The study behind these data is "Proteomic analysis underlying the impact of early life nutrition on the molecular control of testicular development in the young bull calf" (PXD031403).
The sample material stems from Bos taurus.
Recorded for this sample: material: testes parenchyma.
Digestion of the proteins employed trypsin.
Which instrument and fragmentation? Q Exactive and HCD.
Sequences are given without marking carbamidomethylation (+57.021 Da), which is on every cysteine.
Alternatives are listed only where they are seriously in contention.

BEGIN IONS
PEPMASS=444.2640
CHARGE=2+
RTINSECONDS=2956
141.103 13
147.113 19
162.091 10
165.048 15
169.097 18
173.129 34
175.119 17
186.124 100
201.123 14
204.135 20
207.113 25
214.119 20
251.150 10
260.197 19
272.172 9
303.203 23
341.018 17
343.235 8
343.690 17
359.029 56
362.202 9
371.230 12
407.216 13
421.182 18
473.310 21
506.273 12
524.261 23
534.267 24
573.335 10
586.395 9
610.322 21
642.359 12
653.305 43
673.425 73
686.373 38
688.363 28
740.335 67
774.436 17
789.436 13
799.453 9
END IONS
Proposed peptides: {"LGALDIASK": "more likely than not"}
Measured neutral mass: 886.513 Da
Identified fragments:
147.113	y1
774.436	y8
201.123	y4-NH3++
Another precursor seems to contribute: NVSIGIVGK [z=2] - y2 204.135, b2 214.119, y3 303.203, y5 473.310, y6 586.395, y7 673.425